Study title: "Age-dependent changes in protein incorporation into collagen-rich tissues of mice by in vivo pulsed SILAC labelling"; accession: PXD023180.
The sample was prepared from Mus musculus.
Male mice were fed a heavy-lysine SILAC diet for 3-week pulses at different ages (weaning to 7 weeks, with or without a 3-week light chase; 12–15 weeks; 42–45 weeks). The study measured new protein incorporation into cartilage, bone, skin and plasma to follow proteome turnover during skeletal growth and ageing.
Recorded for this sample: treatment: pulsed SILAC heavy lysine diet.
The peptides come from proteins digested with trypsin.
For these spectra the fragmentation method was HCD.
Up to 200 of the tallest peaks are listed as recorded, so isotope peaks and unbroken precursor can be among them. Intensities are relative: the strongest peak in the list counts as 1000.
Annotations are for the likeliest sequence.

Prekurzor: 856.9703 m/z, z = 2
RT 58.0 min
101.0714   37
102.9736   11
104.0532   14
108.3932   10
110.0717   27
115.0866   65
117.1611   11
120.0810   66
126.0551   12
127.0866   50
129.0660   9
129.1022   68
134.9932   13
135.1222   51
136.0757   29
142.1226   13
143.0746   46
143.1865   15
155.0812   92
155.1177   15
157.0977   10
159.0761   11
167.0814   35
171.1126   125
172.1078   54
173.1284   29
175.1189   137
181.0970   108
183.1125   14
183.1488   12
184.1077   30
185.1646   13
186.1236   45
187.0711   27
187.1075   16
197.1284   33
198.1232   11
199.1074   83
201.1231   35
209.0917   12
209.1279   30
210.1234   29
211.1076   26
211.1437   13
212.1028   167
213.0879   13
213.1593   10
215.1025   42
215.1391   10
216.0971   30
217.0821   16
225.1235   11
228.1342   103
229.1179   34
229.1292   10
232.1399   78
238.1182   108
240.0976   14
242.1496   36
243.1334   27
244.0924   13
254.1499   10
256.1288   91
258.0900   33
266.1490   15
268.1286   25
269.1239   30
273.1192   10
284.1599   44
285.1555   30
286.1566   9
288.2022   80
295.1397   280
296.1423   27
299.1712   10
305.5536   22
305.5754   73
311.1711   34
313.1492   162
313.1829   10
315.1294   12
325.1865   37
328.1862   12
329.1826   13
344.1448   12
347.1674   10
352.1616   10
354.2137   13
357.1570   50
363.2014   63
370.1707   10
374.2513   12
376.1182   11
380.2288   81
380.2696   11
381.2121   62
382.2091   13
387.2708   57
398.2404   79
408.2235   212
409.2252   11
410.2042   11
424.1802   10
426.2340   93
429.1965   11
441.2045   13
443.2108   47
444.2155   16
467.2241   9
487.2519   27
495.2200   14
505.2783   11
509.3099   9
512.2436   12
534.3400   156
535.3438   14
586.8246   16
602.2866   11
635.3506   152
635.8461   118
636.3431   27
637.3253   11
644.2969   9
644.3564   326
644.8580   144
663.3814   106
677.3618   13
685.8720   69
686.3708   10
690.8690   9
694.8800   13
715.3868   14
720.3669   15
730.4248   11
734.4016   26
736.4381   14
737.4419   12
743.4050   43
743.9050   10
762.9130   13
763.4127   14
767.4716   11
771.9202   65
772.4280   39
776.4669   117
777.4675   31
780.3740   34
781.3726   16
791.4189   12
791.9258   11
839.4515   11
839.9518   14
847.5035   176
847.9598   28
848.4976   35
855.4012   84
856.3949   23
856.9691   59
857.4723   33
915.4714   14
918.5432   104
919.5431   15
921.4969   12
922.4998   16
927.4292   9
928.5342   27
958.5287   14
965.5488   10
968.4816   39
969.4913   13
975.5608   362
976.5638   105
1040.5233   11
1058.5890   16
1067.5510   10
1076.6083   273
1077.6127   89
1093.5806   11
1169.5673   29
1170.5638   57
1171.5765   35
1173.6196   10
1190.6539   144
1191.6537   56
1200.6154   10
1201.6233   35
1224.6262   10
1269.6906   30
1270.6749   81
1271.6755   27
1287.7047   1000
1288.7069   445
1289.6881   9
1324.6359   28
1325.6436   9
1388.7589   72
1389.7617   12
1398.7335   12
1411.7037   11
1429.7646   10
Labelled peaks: y1 175.1189, y2 288.2022, y3 387.2708, y4 534.3400, y5 663.3814, y6 776.4669, y7 847.5035, y8 918.5432, y9 975.5608, y10 1076.6083, y11 1190.6539, y12 1287.7047, y12²⁺ 644.3564, y13 1388.7589, y13²⁺ 694.8800, y14²⁺ 743.4050, y15²⁺ 771.9202, b2 171.1126, b3 228.1342, b4 325.1865, b5 426.2340, b7 637.3253, y9-NH3 958.5287, y10-H2O 1058.5890, y11-NH3 1173.6196, y11-H2O²⁺ 586.8246, y12-H2O 1269.6906, y12-NH3 1270.6749, y12-H2O²⁺ 635.3506, y13-H2O²⁺ 685.8720, y14-H2O²⁺ 734.4016, y15-H2O²⁺ 762.9130, y16-H2O²⁺ 791.4189, b3-H2O 210.1234, b5-H2O 408.2235, b6-H2O 505.2783, b8-H2O 720.3669, a5 398.2404, parent-H2O²⁺ 847.9598, parent²⁺ 856.9691, internal-GA-CO 101.0714, internal-GP-CO 127.0866, internal-GA 129.0660, internal-GP 155.0812, internal-TG 159.0761, internal-PT-H2O 181.0970, internal-PN-CO 184.1077, internal-VL-CO 185.1646, internal-PT 199.1074, internal-PN 212.1028, internal-VL 213.1593, internal-LE-CO 215.1391, internal-NT 216.0971, internal-LE-H2O 225.1235, internal-GPT-H2O 238.1182, internal-LE 243.1334, internal-GPT 256.1288, internal-NTG 273.1192, internal-TPN-H2O 295.1397, internal-TPN 313.1492, internal-PNTG 370.1707, internal-PTPN 410.2042, internal-PNTGAA 512.2436, immonium F 120.0810, internal-TPN-H2O isotope 296.1423, b5-H2O isotope 409.2252, y4 isotope 535.3438, y12²⁺ isotope 644.8580, y13-H2O²⁺ isotope 686.3708, y14²⁺ isotope 743.9050, y15-H2O²⁺ isotope 763.4127, y15²⁺ isotope 772.4280, y6 isotope 777.4675, y16-H2O²⁺ isotope 791.9258, parent²⁺ isotope 857.4723, y8 isotope 919.5431, y9 isotope 976.5638, y10 isotope 1077.6127, y11 isotope 1191.6537, y12-NH3 isotope 1271.6755, y12 isotope 1288.7069, y13 isotope 1389.7617
Sequence: LGGPTPNTGAALEFVLR (confidence 99%)
Molecular formula: C77H125N21O23
Theoretical neutral mass: 1711.9257 Da
Mass error: +0.2 ppm
Source protein: Collagen alpha-3(VI) chain (Col6a3, E9PWQ3)
Specificity: one end was not made by the enzyme
Order not fixed by the main ion series: L1-G2